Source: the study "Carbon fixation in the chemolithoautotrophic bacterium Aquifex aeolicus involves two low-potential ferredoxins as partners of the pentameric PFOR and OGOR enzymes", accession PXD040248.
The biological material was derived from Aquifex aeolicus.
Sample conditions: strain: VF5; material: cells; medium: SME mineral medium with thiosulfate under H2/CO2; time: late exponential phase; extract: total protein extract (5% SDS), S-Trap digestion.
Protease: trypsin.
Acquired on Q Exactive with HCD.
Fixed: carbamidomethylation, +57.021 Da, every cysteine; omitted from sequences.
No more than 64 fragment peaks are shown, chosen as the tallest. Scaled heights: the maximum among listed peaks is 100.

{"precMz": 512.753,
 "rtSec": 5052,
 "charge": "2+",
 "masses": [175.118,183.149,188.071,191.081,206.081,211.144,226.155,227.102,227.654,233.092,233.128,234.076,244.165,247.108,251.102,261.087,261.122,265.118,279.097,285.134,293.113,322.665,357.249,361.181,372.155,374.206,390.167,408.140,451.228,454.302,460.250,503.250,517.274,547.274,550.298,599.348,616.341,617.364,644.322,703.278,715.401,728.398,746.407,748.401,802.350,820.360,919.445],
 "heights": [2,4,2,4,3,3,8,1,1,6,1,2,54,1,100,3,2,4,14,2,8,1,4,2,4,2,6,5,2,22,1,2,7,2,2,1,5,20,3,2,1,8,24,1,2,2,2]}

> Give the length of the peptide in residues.
Length: 8 residues.

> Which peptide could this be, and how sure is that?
{"DYEYPLPK": "near certain"}

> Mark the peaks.
a2: 251.102
y2: 244.165
y6: 746.407
y4: 454.302
y5: 617.364
b2: 279.097
y2-H2O: 226.155
internal-YE: 293.113
y6-H2O: 728.398
internal-EYP: 390.167
b3: 408.140
internal-EYP-H2O: 372.155
internal-PL-CO: 183.149
internal-YE-CO: 265.118
y3: 357.249
b2-H2O: 261.087
internal-PL: 211.144
internal-YPL: 374.206
internal-YP: 261.122
internal-EYPL: 503.250
y4^2: 227.654
internal-YP-CO: 233.128

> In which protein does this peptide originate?
Large ribosomal subunit protein uL4 (rplD, O66432), residues 85 to 92.

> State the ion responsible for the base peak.
Identity of m/z 251.102: a2 - the first 2 residues (DY), charge 1+, minus CO.

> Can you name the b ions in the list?
b2 and b3.

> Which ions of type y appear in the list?
y2, y3, y4, y5 and y6.